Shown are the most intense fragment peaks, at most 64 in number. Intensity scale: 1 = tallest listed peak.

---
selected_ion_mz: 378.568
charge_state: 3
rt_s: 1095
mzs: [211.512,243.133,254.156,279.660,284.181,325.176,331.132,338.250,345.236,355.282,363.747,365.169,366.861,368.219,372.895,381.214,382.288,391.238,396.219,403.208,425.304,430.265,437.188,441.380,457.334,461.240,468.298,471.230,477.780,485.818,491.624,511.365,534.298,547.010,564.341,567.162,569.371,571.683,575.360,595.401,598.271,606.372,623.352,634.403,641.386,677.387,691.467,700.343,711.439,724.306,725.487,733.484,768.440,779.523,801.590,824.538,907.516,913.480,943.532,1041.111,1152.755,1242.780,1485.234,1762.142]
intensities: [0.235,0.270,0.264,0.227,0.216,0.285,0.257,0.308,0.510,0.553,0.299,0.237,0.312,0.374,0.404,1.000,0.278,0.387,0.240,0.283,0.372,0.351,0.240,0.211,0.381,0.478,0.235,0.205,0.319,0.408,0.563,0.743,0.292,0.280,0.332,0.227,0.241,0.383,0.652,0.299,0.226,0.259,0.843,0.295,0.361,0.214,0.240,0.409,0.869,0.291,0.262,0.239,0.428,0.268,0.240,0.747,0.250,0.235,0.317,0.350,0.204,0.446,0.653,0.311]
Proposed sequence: RLIKELAKY (90%)
Elemental formula: C53H92N14O13
Explained intensity: 20%
Protein match: Diamine acetyltransferase 1 (SAT1, P21673)
Species: Homo sapiens
Neutral mass: 1132.682 Da
Fragment assignments: 355.282 (a3), 372.895 (prec-NH3^3), 381.214 (y3), 468.298 (b8-NH3^2), 511.365 (b4), 623.352 (y5), 824.538 (b7)

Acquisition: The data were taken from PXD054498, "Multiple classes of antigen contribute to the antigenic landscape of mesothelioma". The sample under study is from Homo sapiens. Recorded for this sample: material: pleural effusion cells; clinical group: epithelioid malignant pleural mesothelioma; extract: HLA class I peptides (W6/32 immunoprecipitation). The peptides were measured without protease digestion. The data come from Bruker Daltonics timsTOF series.